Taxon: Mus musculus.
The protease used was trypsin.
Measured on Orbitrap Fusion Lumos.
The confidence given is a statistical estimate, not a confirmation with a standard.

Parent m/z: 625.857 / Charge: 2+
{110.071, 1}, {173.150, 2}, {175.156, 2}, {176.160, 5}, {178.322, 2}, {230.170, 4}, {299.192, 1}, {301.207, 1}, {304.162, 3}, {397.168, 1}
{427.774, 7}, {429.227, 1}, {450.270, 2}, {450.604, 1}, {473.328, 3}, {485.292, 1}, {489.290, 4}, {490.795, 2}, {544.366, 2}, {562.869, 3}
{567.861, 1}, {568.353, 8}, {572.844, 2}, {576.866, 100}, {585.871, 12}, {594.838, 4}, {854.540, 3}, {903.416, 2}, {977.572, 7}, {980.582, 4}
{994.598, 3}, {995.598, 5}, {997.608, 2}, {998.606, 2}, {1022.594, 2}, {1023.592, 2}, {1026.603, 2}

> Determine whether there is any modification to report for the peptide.
Yes (a TMT 6/10/11-plex tag on the N-terminus, phosphorylation on S1 and a TMT 6/10/11-plex tag on K7).

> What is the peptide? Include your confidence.
(+229.16)-S(+79.97)PGRAPK(+229.16)
Confidence in the match: 0.85

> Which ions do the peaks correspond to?
y2 (473.328) | y3 (544.366) | y6 (854.540) | y6++ (427.774) | b1 (397.168) | prec-H3PO4++ (576.866) | intact tag (230.170)